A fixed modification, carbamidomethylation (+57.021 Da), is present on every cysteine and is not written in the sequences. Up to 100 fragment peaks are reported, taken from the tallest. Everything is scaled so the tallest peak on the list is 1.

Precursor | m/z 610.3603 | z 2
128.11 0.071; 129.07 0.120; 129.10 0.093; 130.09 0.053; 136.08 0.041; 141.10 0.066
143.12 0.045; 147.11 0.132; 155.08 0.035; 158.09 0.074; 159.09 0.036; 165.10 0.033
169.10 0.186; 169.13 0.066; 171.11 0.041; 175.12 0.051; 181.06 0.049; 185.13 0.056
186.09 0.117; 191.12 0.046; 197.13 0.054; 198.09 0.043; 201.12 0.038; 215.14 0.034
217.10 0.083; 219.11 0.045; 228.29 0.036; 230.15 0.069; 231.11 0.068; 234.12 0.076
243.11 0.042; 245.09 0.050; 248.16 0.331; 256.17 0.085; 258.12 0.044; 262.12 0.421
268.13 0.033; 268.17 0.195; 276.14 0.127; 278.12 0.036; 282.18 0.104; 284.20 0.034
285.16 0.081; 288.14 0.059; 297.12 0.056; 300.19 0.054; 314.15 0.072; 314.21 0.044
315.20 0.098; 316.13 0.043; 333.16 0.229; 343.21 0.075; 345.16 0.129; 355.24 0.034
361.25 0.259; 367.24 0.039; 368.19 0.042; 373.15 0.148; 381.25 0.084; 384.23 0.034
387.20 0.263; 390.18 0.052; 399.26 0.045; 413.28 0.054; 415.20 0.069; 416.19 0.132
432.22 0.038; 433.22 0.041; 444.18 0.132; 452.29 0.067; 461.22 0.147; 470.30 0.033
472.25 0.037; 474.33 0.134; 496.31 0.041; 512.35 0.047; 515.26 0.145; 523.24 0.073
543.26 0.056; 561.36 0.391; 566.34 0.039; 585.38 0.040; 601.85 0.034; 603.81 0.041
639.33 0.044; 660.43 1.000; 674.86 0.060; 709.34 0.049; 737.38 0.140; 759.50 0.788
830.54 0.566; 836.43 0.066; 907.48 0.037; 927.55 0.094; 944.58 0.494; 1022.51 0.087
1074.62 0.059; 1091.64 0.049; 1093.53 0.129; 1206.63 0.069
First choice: GAFNAVVSLLTK [high, 90%]
Share of listed intensity explained: 64%
Bond coverage: 10 of 11
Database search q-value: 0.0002
Peak labels: 129.07 (b2+), 129.10 (y1-H2O+), 130.09 (y1-NH3+), 143.12 (internal-AV-CO), 147.11 (y1+), 158.09 (internal-NA-CO), 171.11 (internal-AV), 186.09 (internal-NA), 191.12 (internal-AF-CO), 201.12 (internal-SL), 215.14 (internal-LT), 219.11 (internal-AF), 230.15 (y2-H2O+), 234.12 (internal-FN-CO), 248.16 (y2+), 258.12 (b3-H2O+), 262.12 (internal-FN), 276.14 (b3+), 282.18 (internal-VSL-H2O), 285.16 (internal-NAV), 300.19 (internal-VSL), 314.21 (internal-SLL), 333.16 (internal-AFN), 361.25 (y3+), 373.15 (b4-NH3+), 384.23 (internal-NAVV), 390.18 (b4+), 399.26 (internal-VVSL), 413.28 (internal-VSLL), 432.22 (internal-FNAV), 433.22 (a5+), 444.18 (b5-NH3+), 461.22 (b5+), 474.33 (y4+), 543.26 (b6-NH3+), 561.36 (y5+), 660.43 (y6+), 759.50 (y7+), 830.54 (y8+), 927.55 (y9-NH3+), 944.58 (y9+), 1074.62 (y10-NH3+), 1091.64 (y10+)
Probably co-isolated: VPAVLAALADAVQHEPAR, 3+, precursor 610.01. Ions: 175.12 (y1+), 197.13 (b2+), 268.17 (b3+), 343.21 (y3+), 367.24 (b4+), 472.25 (y4+), 907.48 (y8+), 1022.51 (y9+), 1206.63 (y11+)

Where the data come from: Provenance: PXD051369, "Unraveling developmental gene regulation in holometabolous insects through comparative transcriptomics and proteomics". Sample source (organism): Bombyx mori. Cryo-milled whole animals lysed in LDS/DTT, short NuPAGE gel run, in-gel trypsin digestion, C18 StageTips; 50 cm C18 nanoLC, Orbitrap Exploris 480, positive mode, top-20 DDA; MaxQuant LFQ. The proteins underwent trypsin digestion. MS/MS on Orbitrap Exploris 480, fragmentation by HCD.